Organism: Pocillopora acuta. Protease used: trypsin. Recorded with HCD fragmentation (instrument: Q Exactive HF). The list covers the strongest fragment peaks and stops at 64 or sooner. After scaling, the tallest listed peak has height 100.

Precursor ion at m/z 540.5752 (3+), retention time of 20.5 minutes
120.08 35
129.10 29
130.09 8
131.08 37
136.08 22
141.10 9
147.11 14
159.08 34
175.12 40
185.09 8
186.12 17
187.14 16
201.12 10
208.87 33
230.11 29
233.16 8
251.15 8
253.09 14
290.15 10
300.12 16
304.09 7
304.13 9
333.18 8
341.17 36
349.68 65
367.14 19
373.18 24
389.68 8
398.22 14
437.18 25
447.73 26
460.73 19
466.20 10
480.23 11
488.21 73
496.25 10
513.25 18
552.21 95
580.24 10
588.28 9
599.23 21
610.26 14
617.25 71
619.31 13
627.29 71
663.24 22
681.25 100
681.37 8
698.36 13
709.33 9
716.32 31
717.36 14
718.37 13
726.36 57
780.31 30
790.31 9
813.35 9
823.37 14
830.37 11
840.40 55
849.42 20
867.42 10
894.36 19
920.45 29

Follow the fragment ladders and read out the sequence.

With a charge of 3+, the precursor at m/z 540.5752 amounts to 1618.704 Da as a neutral molecule.

y-ion series, C-terminus onward, starting at 19.018 (water plus a proton):
y1 175.12: +156.10 = R
y2 290.15: +115.03 = D
y3 437.18: +147.03 = M(+15.99)
y4 552.21: +115.03 = D
y5 681.25: +129.04 = E
y6 780.31: +99.06 = V
y7 894.36: +114.05 = N
Last y ion to whole peptide (MH+): 725.35 = an open gap

b series, N-terminal residue first, counted from a proton (1.007):
b? 398.22: +397.21 = an open gap
b? 513.25: +115.03 = D
b? 627.29: +114.04 = N
b? 726.36: +99.07 = V
b? 840.40: +114.04 = N

Putting the steps together: <gap 397.21>DNVNVEDM(+15.99)DR. This is not a full sequence.

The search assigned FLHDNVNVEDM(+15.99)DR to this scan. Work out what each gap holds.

397.21 = FLH (calculated 397.211)
Its calculated mass is 1618.705 Da, and the precursor gives 1618.704.

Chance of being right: 0.99
Assigned peaks: 120.08 = F immonium, 175.12 = y1, 233.16 = a2, 251.15 = int(LH), 253.09 = int(HD), 290.15 = y2, 367.14 = int(HDN), 373.18 = y3-CH4SO, 398.22 = b3, 437.18 = y3, 466.20 = int(HDNV), 488.21 = y8-H2O^2, 513.25 = b4, 552.21 = y4, 610.26 = b5-NH3, 627.29 = b5, 663.24 = y5-H2O, 681.25 = y5, 698.36 = a6, 709.33 = b6-NH3, 716.32 = y6-CH4SO, 726.36 = b6, 780.31 = y6, 823.37 = b7-NH3, 830.37 = y7-CH4SO, 840.40 = b7, 894.36 = y7